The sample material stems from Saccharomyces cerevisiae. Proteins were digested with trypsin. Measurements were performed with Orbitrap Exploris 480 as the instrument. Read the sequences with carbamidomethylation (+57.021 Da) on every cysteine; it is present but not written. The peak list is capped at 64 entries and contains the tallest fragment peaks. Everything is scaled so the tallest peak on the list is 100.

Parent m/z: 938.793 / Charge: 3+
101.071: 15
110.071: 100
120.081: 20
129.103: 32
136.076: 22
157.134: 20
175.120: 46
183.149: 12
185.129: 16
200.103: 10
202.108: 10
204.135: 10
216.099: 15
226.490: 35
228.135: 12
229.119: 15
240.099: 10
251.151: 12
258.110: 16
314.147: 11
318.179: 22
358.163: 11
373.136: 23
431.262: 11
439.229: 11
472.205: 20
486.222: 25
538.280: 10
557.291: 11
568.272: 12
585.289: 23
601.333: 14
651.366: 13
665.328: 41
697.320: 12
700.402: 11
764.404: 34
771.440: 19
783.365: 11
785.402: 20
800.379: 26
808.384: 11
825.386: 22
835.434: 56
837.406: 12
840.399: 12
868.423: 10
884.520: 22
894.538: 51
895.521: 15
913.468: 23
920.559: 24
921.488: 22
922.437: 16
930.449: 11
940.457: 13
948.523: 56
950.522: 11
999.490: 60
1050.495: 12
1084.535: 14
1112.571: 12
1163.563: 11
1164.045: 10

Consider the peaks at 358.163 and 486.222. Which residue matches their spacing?
Here the gap is 128.059, a match for glutamine (Q) with its residue mass of 128.059.

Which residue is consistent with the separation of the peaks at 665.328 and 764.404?
A gap of 99.076 fits valine (V), residue mass 99.068.

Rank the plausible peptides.
IDEQVSQISYNSQM[Oxidation]NILAVSM[Oxidation]INGK, very high, 99%

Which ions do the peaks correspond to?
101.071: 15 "imm(Q)"
110.071: 100 "?"
120.081: 20 "?"
129.103: 32 "y1-H2O"
136.076: 22 "imm(Y)"
157.134: 20 "?"
175.120: 46 "?"
183.149: 12 "?"
185.129: 16 "?"
200.103: 10 "?"
202.108: 10 "?"
204.135: 10 "y2"
216.099: 15 "?"
226.490: 35 "?"
228.135: 12 "?"
229.119: 15 "b2"
240.099: 10 "?"
251.151: 12 "?"
258.110: 16 "?"
314.147: 11 "?"
318.179: 22 "y3"
358.163: 11 "b3"
373.136: 23 "internal-DEQ"
431.262: 11 "y4"
439.229: 11 "?"
472.205: 20 "internal-DEQV"
486.222: 25 "b4"
538.280: 10 "?"
557.291: 11 "?"
568.272: 12 "b5-NH3"
585.289: 23 "b5"
601.333: 14 "y6-CH4SO"
651.366: 13 "?"
665.328: 41 "y6"
697.320: 12 "?"
700.402: 11 "y7-CH4SO"
764.404: 34 "y7"
771.440: 19 "y8-CH4SO"
783.365: 11 "b7-NH3"
785.402: 20 "?"
800.379: 26 "b7"
808.384: 11 "?"
825.386: 22 "?"
835.434: 56 "y8"
837.406: 12 "?"
840.399: 12 "?"
868.423: 10 "?"
884.520: 22 "y9-CH4SO"
894.538: 51 "?"
895.521: 15 "?"
913.468: 23 "b8"
920.559: 24 "?"
921.488: 22 "?"
922.437: 16 "?"
930.449: 11 "?"
940.457: 13 "?"
948.523: 56 "y9"
950.522: 11 "?"
999.490: 60 "y18-NH3²⁺"
1050.495: 12 "?"
1084.535: 14 "?"
1112.571: 12 "?"
1163.563: 11 "b10"
1164.045: 10 "?"

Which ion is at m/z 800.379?
The ion at m/z 800.379 is b7, corresponding to the first 7 residues (IDEQVSQ), charge 1+.

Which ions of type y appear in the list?
y2, y3, y4, y6, y7, y8 and y9.

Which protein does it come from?
DNA polymerase alpha-binding protein (CTF4, Q01454), residues 135 to 159.

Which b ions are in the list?
b2, b3, b4, b5, b7, b8 and b10.